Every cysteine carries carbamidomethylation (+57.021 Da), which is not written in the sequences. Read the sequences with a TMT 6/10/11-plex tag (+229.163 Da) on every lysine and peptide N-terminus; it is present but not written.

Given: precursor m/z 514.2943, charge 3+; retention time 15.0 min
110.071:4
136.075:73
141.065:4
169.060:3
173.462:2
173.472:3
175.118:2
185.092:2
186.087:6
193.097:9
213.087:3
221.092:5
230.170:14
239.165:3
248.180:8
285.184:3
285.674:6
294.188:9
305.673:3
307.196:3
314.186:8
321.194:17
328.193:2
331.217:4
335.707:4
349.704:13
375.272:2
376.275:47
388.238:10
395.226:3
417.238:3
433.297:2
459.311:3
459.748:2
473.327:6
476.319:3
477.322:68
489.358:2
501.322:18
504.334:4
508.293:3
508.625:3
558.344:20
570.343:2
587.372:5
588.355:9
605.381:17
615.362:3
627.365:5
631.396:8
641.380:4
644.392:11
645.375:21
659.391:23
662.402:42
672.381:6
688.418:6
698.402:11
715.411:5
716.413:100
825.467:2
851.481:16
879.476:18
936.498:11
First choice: TGLGTGYGQTK (very strong)
Modified residues: only the fixed ones
Molecular formula: C62[13C]8H115N15[15N]2O21
Calculated mass: 1539.8663 Da
Error: -3.4 ppm
Matched intensity: 82%
Source protein: Alpha-aminoadipate reductase (CTHT_0055440, G0SC05)
Location: 925-935
Organism: Chaetomium thermophilum
Residues whose order the peaks leave open: none
Peak assignments: 376.275: y1 +K, 477.322: y2 +T, 239.165: y2++, 605.381: y3 +Q, 662.402: y4 +G, 825.467: y5 +Y, 331.217: b1 +T, 388.238: b2 +G, 501.322: b3 +L, 558.344: b4 +G, 659.391: b5 +T, 716.413: b6 +G, 879.476: b7 +Y, 936.498: b8 +G, 459.311: y2-H2O, 587.372: y3-H2O, 588.355: y3-NH3, 294.188: y3-H2O++, 644.392: y4-H2O, 645.375: y4-NH3, 641.380: b5-H2O, 698.402: b6-H2O, 473.327: a3, 631.396: a5, 688.418: a6, 851.481: a7, 508.293: parent-H2O+++, 186.087: int GQ, 193.097: int GY-CO, 221.092: int GY, 136.075: imm. Y, 230.170: cleaved tag, 508.625: parent-H2O+++ isotope

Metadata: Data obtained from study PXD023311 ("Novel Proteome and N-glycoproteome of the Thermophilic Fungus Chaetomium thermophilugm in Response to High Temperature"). Sample source (organism): Thermochaetoides thermophila. Digestion enzyme: trypsin. Tandem mass spectra were obtained on Q Exactive Plus by means of HCD fragmentation.